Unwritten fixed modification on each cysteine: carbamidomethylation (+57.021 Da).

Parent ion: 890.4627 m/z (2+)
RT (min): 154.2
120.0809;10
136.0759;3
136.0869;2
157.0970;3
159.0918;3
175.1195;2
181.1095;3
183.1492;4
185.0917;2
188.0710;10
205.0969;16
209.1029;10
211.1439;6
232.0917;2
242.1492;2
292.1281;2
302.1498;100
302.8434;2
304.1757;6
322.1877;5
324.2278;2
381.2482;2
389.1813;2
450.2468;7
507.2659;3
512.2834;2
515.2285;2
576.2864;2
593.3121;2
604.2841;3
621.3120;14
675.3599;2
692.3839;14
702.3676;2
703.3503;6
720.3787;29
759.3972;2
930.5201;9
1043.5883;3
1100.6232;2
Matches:
- HALQGNVPLIGFSGSPW (99%)
Mass error: +0.2 ppm
Intensity explained: 91%
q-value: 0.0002
Source protein: Uroporphyrinogen decarboxylase (hemE, B4EYT8)
Location: 133-149
Species: Proteus mirabilis
Neutral mass: 1778.911 Da
Cleavage: one end was not made by the enzyme
Order not shown by the fragments: H1-A2, P8-L9, F12-G14
Labelled peaks:
120.0809;10 imm. F
136.0759;3 none
136.0869;2 none
157.0970;3 internal SP-CO
159.0918;3 imm. W
175.1195;2 none
181.1095;3 a2
183.1492;4 internal PL-CO
185.0917;2 internal SP
188.0710;10 none
205.0969;16 y1
209.1029;10 b2
211.1439;6 internal PL
232.0917;2 internal SGS
242.1492;2 internal LQ
292.1281;2 internal GFS
302.1498;100 y2
302.8434;2 none
304.1757;6 b3-H2O
322.1877;5 b3
324.2278;2 internal PLI
381.2482;2 internal PLIG
389.1813;2 y3
450.2468;7 b4
507.2659;3 b5
512.2834;2 none
515.2285;2 y5-H2O
576.2864;2 none
593.3121;2 a6
604.2841;3 b6-NH3
621.3120;14 b6
675.3599;2 none
692.3839;14 a7
702.3676;2 b7-H2O
703.3503;6 b7-NH3
720.3787;29 b7
759.3972;2 none
930.5201;9 b9
1043.5883;3 b10
1100.6232;2 b11

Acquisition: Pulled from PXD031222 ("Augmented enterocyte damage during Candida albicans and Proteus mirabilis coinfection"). The study's record names Candida albicans and Proteus mirabilis HI4320. Conditions of this sample: strain: HI4320; medium: KBM cell culture medium; treatment: none (unconditioned medium); time: 5 h. Enzyme: trypsin. What were the spectra measured on? Q Exactive HF.